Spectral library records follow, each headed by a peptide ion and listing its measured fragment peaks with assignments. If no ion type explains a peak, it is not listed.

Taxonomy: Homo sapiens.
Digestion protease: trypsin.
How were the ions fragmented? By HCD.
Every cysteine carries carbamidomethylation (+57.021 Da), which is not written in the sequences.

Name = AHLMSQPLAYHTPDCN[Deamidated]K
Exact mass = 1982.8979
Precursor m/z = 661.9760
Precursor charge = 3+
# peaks
209.104 : 100 (b2)
322.189 : 48 (b3)
634.252 : 32 (y5)
110.072 : 29 (imm H)
668.321 : 24 (b6)
181.109 : 19 (a2)
1316.600 : 18 (y11)
129.103 : 16 (y1-18)
735.299 : 16 (y6)
650.306 : 15 (b6-18)
658.804 : 14 (y11^2)
422.172 : 13 (y3)
872.362 : 11 (y7)
217.138 : 10 (int(LM-28))
1106.462 : 9 (y9)
245.133 : 9 (int(LM))
1035.423 : 9 (y8)
136.076 : 7 (imm Y)
147.113 : 7 (y1)
183.150 : 7 (int(PL-28))
453.230 : 7 (b4)
216.099 : 7 (int(SQ))
251.151 : 7 (int(HL))
304.178 : 6 (b3-18)
638.630 : 6 (y16^3 iso1)
714.321 : 6 (y12-17^2)
282.182 : 6 (int(PLA))
949.496 : 6 (b9)
888.412 : 6 (y15^2)
226.119 : 5 (int(QP))
427.679 : 5 (y7-18^2)
436.683 : 5 (y7^2)
130.087 : 5 (y1-17)
383.190 : 5 (b7^2)
683.353 : 5 (int(PLAYHT))
1299.588 : 4 (y11-18 iso1)
1298.595 : 4 (y11-18)
649.798 : 4 (y11-18^2)
854.347 : 4 (y7-18)
638.297 : 4 (y16^3)
831.868 : 4 (y14^2)
301.131 : 4 (int(YH))
878.462 : 4 (b8)
239.115 : 4 (int(HT))
223.156 : 4 (int(HL-28))
211.145 : 3 (int(PL))
1112.555 : 3 (b10)
766.345 : 3 (y13^2)
402.179 : 3 (int(YHT))
540.263 : 3 (b5)
522.252 : 3 (b5-18)
822.866 : 3 (y14-18^2)
1017.423 : 3 (y8-18)
617.230 : 3 (y5-17)
334.664 : 3 (b6^2)
537.201 : 3 (y4)
325.660 : 3 (b6-18^2)
1088.447 : 3 (y9-18)
582.306 : 3 (int(PLAYH))
655.976 : 3 (p-18^3)
717.288 : 2 (y6-18)
1219.542 : 2 (y10)
244.130 : 2 (y2-18)
625.312 : 2 (b11^2)
213.088 : 2 (int(PD))
488.148 : 2 (int(PDCN[Deamidated]))
473.218 : 2 (int(AYHT))
553.737 : 2 (y9^2)
713.834 : 2 (y12-18^2)
332.166 : 2 (int(LMS))
518.219 : 2 (y8^2)
END
Match probability: 0.99

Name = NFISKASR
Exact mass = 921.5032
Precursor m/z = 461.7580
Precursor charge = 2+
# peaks
548.314 : 100 (y5)
661.397 : 77 (y6)
234.123 : 76 (a2)
262.118 : 34 (b2)
120.081 : 21 (imm F)
333.188 : 15 (y3)
404.737 : 14 (y7^2)
453.246 : 14 (p-17^2)
331.202 : 14 (y6^2)
375.202 : 13 (b3)
175.118 : 7 (y1)
274.660 : 4 (y5^2)
END
Match probability: 0.98

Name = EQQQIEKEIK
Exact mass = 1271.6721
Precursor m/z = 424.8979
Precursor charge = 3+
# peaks
129.102 : 100 (y1-18)
240.097 : 92 (b2-18)
147.113 : 77 (y1)
260.196 : 63 (y2)
499.780 : 53 (y8-17^2)
130.086 : 45 (y1-17)
102.055 : 41 (a1)
435.750 : 36 (y7-17^2)
101.071 : 30 (imm Q)
499.287 : 30 (y8-18^2)
646.377 : 29 (y5)
368.156 : 28 (b3-18)
517.334 : 23 (y4)
314.686 : 22 (y5-18^2)
380.234 : 21 (y6^2)
435.258 : 21 (y7-18^2)
371.228 : 19 (y3-18)
240.134 : 18 (int(EK-18))
759.460 : 14 (y6)
257.124 : 14 (int(QQ))
389.239 : 13 (y3)
258.144 : 13 (int(EK))
563.809 : 13 (y9-17^2)
259.170 : 8 (y4^2)
444.263 : 8 (y7^2)
250.657 : 8 (y4-17^2)
215.139 : 8 (int(IE-28))
387.187 : 8 (int(EKE))
508.292 : 7 (y8^2)
243.134 : 6 (int(IE))
628.369 : 6 (y5-18)
242.186 : 6 (y2-18)
323.692 : 6 (y5^2)
369.179 : 4 (int(EKE-18))
241.082 : 4 (b2-17)
496.215 : 4 (b4-18)
385.183 : 4 (int(QQQ))
563.318 : 4 (y9-18^2)
258.108 : 4 (b2)
499.323 : 3 (y4-18)
419.222 : 3 (p-17^3)
END
Match probability: 0.99

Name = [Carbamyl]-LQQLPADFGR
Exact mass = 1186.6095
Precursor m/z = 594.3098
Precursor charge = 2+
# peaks
662.326 : 100 (y6)
775.409 : 23 (y7)
379.208 : 23 (y3)
903.466 : 22 (y8)
285.155 : 15 (b2)
676.381 : 13 (b6-18)
242.150 : 13 (int(QL))
370.209 : 13 (int(QQL))
257.124 : 13 (int(QQ))
413.213 : 10 (b3)
886.446 : 8 (y8-17)
507.263 : 8 (y9-18^2)
175.119 : 7 (y1)
157.097 : 6 (b1)
331.667 : 6 (y6^2)
645.298 : 4 (y6-17)
396.187 : 4 (b3-17)
565.273 : 4 (y5)
885.458 : 3 (y8-18)
284.124 : 3 (int(PAD))
1014.507 : 3 (y9-17)
494.234 : 3 (y4)
526.298 : 3 (b4)
268.129 : 3 (b2-17)
214.155 : 2 (int(QL-28))
232.140 : 2 (y2)
644.316 : 1 (y6-18)
END
Match probability: 0.99